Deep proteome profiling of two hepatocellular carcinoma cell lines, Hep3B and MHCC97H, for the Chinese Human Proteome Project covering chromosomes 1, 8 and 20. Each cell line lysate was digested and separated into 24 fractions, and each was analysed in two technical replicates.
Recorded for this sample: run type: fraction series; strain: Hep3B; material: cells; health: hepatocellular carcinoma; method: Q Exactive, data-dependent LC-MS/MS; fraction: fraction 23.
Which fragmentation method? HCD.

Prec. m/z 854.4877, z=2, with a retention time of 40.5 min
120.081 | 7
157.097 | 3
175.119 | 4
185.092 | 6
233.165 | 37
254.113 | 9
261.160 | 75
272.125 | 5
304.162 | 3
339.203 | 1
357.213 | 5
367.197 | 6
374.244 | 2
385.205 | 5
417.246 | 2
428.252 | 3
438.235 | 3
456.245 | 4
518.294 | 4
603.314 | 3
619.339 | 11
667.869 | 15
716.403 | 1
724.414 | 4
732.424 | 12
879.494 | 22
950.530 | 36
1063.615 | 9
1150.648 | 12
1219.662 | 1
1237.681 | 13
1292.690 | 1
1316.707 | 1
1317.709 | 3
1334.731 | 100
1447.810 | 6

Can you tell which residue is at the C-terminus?
Arginine [R].

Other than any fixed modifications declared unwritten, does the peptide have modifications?
Nope.

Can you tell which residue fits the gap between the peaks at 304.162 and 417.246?
A difference of 113.084 is observed; it matches leucine or isoleucine (L/I), residue mass 113.084.

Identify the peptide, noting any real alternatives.
IFIPSSIAFLTTLER
Assignment confidence: 99%

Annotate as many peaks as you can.
1334.731 (y12), 261.160 (b2), 233.165 (a2), 950.530 (y8), 879.494 (y7), 667.869 (y12^2), 1237.681 (y11), 732.424 (y6), 1150.648 (y10), 619.339 (y5), 1063.615 (y9), 254.113 (internal PSS-18), 120.081 (imm. F), 185.092 (internal PS), 1447.810 (y13), 385.205 (internal IPSS), 272.125 (internal PSS), 175.119 (y1), 518.294 (y4), 724.414 (y13^2), 456.245 (internal PSSIA), 603.314 (internal PSSIAF), 1317.709 (y12-17), 157.097 (internal PS-28), 304.162 (y2), 374.244 (b3), 417.246 (y3), 1219.662 (y11-18)